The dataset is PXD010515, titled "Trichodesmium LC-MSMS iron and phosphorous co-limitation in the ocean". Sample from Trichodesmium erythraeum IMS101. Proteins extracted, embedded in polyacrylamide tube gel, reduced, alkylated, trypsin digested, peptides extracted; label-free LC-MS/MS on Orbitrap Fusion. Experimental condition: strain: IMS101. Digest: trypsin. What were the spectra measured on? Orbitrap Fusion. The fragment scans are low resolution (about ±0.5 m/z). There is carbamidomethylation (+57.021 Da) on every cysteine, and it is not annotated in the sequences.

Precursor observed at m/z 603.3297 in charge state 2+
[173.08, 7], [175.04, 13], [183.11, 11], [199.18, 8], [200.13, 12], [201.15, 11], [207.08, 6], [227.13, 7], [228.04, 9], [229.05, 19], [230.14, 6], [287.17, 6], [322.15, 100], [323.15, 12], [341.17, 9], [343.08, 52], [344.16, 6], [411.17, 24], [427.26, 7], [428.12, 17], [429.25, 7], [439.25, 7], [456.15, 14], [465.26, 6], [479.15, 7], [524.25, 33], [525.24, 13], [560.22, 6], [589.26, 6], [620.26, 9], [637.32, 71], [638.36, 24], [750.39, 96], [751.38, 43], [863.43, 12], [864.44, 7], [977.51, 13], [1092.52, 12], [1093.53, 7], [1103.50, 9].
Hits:
* LDNLIISDFR	99%
Modified residues: none
Molecular formula: C54H88N14O17
Calculated mass: 1204.6452 Da
Protein: Dynamin N-terminal domain-containing protein (Tery_4018, Q10XI8)
Residues: 309-318
Species: Trichodesmium erythraeum
Neutral mass: 1204.645 Da
Stretches of unproven order: S7-D8
Ion assignments:
[173.08, 7] (unassigned), [175.04, 13] (y1), [183.11, 11] (unassigned), [199.18, 8] (unassigned), [200.13, 12] (unassigned), [201.15, 11] (unassigned), [207.08, 6] (unassigned), [227.13, 7] (unassigned), [228.04, 9] (unassigned), [229.05, 19] (b2), [230.14, 6] (unassigned), [287.17, 6] (unassigned), [322.15, 100] (y2), [323.15, 12] (unassigned), [341.17, 9] (unassigned), [343.08, 52] (b3), [344.16, 6] (unassigned), [411.17, 24] (unassigned), [427.26, 7] (unassigned), [428.12, 17] (a4), [429.25, 7] (unassigned), [439.25, 7] (b4-17), [456.15, 14] (b4), [465.26, 6] (unassigned), [479.15, 7] (unassigned), [524.25, 33] (y4), [525.24, 13] (y4 isotope), [560.22, 6] (unassigned), [589.26, 6] (unassigned), [620.26, 9] (y5-17), [637.32, 71] (y5), [638.36, 24] (y5 isotope), [750.39, 96] (y6), [751.38, 43] (y6 isotope), [863.43, 12] (y7), [864.44, 7] (y7 isotope), [977.51, 13] (y8), [1092.52, 12] (y9), [1093.53, 7] (y9 isotope), [1103.50, 9] (unassigned).